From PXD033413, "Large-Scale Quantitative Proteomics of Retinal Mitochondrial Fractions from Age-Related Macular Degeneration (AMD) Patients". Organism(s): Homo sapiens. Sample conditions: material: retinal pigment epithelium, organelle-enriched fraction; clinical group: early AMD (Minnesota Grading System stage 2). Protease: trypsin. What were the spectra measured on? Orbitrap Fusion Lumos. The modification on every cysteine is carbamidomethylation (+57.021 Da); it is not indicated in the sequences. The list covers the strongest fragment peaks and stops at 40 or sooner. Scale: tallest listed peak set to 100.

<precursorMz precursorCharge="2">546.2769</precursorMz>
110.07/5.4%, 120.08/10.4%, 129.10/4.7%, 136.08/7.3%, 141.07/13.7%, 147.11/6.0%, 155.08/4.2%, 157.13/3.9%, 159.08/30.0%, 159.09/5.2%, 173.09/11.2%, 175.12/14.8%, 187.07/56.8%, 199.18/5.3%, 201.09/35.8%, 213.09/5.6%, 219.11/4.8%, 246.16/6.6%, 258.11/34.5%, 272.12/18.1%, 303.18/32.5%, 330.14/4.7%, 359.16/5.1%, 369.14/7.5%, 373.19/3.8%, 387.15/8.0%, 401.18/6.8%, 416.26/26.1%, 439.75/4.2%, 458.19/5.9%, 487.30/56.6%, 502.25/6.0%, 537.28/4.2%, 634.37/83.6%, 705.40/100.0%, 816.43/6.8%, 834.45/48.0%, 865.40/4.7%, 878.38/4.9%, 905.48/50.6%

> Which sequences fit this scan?
GEAEAFAIGAR
Match confidence: secure, 99%

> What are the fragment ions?
120.08 [imm. F] | 159.08 [a2] | 173.09 [int. EA-CO] | 175.12 [y1] | 187.07 [b2] | 201.09 [int. EA] | 219.11 [int. AF] | 246.16 [y2] | 258.11 [b3] | 272.12 [int. AEA] | 303.18 [y3] | 359.16 [a4] | 369.14 [b4-H2O] | 387.15 [b4] | 416.26 [y4] | 458.19 [b5] | 487.30 [y5] | 634.37 [y6] | 705.40 [y7] | 816.43 [y8-H2O] | 834.45 [y8] | 905.48 [y9]

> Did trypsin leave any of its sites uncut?
None.

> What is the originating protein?
Flotillin-1 (FLOT1, O75955), residues 320 to 330.

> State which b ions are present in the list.
b2, b3, b4 and b5.